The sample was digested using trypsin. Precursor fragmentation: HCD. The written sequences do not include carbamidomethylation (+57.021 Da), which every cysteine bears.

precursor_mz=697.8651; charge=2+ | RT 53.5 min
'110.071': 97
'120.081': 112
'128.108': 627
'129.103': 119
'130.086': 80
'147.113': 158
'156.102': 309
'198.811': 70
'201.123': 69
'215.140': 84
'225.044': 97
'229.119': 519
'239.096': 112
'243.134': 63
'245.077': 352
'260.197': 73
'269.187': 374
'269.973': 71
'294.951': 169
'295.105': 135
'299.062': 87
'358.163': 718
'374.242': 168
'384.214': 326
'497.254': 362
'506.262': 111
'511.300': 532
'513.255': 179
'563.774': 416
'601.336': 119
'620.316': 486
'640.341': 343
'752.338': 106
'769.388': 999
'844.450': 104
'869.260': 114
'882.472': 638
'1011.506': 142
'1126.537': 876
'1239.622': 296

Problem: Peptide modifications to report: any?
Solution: Yes. The peptide carries the following: acetylation on the N-terminus.

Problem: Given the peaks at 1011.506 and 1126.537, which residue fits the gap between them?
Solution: The separation is 115.031, consistent with aspartate (D) at residue mass 115.027.

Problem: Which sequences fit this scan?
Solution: {"[Acetyl]-ILDEIEEHNIK": "99%"}

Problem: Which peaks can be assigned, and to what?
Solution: 147.113 [y1], 260.197 [y2], 374.242 [y3], 511.300 [y4], 640.341 [y5], 769.388 [y6], 882.472 [y7], 1011.506 [y8], 506.262 [y8^2+], 1126.537 [y9], 563.774 [y9^2+], 1239.622 [y10], 620.316 [y10^2+], 156.102 [b1], 269.187 [b2], 384.214 [b3], 513.255 [b4], 129.103 [y1-18], 130.086 [y1-17], 497.254 [y8-18^2+], 128.108 [a1], 201.123 [int LD-28], 215.140 [int EI-28], 229.119 [int LD], 243.134 [int EI], 245.077 [int DE], 358.163 [int LDE], 110.071 [immonium H]

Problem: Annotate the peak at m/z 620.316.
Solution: The peak at m/z 620.316 is y10^2+: the last 10 residues (LDEIEEHNIK), charge 2+.

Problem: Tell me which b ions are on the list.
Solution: b1, b2, b3 and b4.

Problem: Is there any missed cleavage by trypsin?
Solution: No.